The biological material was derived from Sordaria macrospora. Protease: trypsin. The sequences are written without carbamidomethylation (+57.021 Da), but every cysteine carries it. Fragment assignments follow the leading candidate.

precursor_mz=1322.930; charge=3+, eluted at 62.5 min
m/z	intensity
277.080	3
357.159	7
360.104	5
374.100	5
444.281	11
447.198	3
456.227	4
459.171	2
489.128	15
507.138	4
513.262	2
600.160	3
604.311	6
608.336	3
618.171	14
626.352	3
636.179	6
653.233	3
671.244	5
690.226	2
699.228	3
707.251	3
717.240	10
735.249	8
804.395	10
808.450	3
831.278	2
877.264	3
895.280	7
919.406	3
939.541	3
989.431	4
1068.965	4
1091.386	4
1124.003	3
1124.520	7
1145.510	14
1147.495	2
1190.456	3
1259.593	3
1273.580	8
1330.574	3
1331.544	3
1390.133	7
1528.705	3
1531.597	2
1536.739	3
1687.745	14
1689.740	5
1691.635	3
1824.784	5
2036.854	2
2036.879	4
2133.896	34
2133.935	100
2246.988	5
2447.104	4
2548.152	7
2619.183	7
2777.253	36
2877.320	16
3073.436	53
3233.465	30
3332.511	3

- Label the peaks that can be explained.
  444.281 → y4
604.311 → y5
804.395 → y7
919.406 → y8
1145.510 → y10
1273.580 → y12
1687.745 → y16
1824.784 → y17
2036.879 → y19
2133.935 → y20
2246.988 → y21
1124.003 → y21^2
2447.104 → y23
2548.152 → y24
2619.183 → y25
2777.253 → y27
1536.739 → y30^2
507.138 → b4
636.179 → b5
735.249 → b6
895.280 → b7
1091.386 → b9
1190.456 → b10
374.100 → b3-H2O
489.128 → b4-H2O
618.171 → b5-H2O
717.240 → b6-H2O
831.278 → b7-CH4SO
877.264 → b7-H2O
707.251 → a6
357.159 → int(VCP)
360.104 → int(DDE)
447.198 → int(PPDH)
456.227 → int(VCPV)
459.171 → int(DDEV)

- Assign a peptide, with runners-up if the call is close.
  1. EM(+15.99)DDEVCPVVGTATTVLPPDHPSTEGAPEDAECPVTK, probability 0.99

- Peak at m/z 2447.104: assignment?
  The ion y23 accounts for m/z 2447.104: the last 23 residues (TVLPPDHPSTEGAPEDAECPVTK), charge 1+.

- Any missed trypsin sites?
  Missed sites: 0.